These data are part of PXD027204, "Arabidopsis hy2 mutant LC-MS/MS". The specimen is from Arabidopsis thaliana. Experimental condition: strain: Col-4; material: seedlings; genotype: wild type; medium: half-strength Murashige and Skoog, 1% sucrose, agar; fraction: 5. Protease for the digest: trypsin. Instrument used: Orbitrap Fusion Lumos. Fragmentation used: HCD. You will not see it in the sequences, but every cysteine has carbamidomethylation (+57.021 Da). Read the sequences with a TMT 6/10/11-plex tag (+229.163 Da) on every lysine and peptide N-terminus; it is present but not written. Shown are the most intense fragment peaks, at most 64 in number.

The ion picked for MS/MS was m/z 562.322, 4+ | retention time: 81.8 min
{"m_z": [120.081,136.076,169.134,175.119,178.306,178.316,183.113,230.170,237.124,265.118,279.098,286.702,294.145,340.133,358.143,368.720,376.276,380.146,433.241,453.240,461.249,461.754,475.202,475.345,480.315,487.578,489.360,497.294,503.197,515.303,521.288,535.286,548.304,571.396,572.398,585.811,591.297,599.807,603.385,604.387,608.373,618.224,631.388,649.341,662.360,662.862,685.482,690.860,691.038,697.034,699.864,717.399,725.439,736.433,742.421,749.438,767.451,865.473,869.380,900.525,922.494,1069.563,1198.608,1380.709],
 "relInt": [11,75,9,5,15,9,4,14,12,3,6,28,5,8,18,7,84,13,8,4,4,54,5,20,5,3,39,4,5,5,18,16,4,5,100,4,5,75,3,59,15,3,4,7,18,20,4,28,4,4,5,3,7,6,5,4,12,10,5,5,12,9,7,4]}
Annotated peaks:
- immonium F, 120.081
- immonium Y, 136.076
- intact tag, 230.170
- internal-TY-CO, 237.124
- internal-TY, 265.118
- y3++, 286.702
- b4++, 368.720
- y1, 376.276
- b5++, 433.241
- b6-NH3++, 453.240
- b6++, 461.754
- y2, 475.345
- b2, 480.315
- b7++, 535.286
- y3, 572.398
- b8-NH3++, 591.297
- b8++, 599.807
- b3, 608.373
- b9++, 649.341
- y4, 685.482
- b10-H2O++, 690.860
- b10++, 699.864
- b4, 736.433
- b5, 865.473
- b6, 922.494
- b7, 1069.563
- b8, 1198.608
- b10-H2O, 1380.709
Putative peptide: HLQQEGFEVTYLPVK (prob. 0.99)
Modifications: only the fixed ones | Intensity explained: 65% | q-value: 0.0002 | Order not fixed by the main ion series: H1-L2